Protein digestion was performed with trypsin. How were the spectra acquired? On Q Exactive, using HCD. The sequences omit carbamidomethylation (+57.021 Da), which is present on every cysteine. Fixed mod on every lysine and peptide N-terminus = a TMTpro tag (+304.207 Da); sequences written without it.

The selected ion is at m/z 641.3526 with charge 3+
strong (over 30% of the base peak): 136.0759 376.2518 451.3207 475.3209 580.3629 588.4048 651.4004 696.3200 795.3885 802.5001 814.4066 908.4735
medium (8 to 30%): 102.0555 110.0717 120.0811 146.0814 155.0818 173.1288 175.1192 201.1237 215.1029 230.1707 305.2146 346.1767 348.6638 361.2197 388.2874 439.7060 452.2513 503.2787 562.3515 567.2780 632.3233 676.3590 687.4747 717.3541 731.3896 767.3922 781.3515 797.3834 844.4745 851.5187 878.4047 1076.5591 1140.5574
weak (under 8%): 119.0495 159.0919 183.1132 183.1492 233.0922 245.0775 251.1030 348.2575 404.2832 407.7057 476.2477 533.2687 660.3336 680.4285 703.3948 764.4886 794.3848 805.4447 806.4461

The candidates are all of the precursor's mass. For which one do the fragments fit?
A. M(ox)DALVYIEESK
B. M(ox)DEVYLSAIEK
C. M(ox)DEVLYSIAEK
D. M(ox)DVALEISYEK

Option C, M(ox)DEVLYSIAEK.

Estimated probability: 99%
Explained peaks: 102.0555 -> E immonium, 136.0759 -> Y immonium, 305.2146 -> intact tag, 451.3207 -> y1, 452.2513 -> b1, 503.2787 -> b2-CH4SO, 562.3515 -> y2-H2O, 567.2780 -> b2, 580.3629 -> y2, 632.3233 -> b3-CH4SO, 651.4004 -> y3, 696.3200 -> b3, 731.3896 -> b4-CH4SO, 764.4886 -> y4, 767.3922 -> a4, 795.3885 -> b4, 844.4745 -> b5-CH4SO, 851.5187 -> y5, 908.4735 -> b5, 1140.5574 -> b7-H2O
Apparently also in the isolation window: AVLVDLEPGTM(ox)DSVR (3+, m/z 641.35): 175.1192 -> y1, 361.2197 -> y3, 475.3209 -> b2, 476.2477 -> y4, 588.4048 -> b3, 687.4747 -> b4, 781.3515 -> y7, 802.5001 -> b5, 878.4047 -> y8